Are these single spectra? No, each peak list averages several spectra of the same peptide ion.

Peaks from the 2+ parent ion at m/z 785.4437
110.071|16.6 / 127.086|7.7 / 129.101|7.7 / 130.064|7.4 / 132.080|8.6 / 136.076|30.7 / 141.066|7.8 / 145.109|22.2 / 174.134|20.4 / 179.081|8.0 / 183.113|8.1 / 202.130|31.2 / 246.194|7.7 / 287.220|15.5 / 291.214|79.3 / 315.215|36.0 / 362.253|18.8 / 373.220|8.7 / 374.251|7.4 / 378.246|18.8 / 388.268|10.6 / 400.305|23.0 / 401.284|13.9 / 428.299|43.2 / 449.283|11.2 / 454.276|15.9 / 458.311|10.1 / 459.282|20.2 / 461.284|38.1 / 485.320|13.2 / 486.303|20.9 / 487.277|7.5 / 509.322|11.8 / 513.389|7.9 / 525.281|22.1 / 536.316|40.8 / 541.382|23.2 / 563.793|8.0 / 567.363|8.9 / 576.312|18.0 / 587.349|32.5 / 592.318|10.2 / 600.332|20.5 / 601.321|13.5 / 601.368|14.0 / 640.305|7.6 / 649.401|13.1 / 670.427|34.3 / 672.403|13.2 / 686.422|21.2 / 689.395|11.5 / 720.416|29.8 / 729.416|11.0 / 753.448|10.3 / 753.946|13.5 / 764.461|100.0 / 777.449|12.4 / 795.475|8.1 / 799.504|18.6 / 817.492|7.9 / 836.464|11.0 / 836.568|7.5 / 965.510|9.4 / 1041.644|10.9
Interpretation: [+144.1021]-GILLEFLDSM[+15.9949]K[+144.1021], probability 99%
Modified residues: an iTRAQ 4-plex tag on the N-terminus, oxidation on M10 and an iTRAQ 4-plex tag on K11 | Chemical formula: C66[13C]6H120N14[15N]2O20S | Calculated monoisotopic mass: 1568.8728 Da | Share of listed intensity explained: 42% | Order not fixed by the main ion series: S9-M10
Fragment ions: 145.109 (whole tag), 174.134 (a(1)+), 202.130 (b(1)+), 287.220 (a(2)+), 291.214 (y(1)+), 315.215 (b(2)+), 374.251 (y(2)-CH4SO+), 400.305 (a(3)+), 428.299 (b(3)+), 461.284 (y(3)-CH4SO+), 513.389 (a(4)+), 525.281 (y(3)+), 541.382 (b(4)+), 576.312 (y(4)-CH4SO+), 640.305 (y(4)+), 670.427 (b(5)+), 689.395 (y(5)-CH4SO+), 753.448 (prec-CH4SO++), 753.946 (prec-CH4SO++ isotope), 817.492 (b(6)+), 836.464 (y(6)-CH4SO+), 965.510 (y(7)-CH4SO+)

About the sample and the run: Sample from Plasmodium falciparum. Precursors were fragmented using HCD.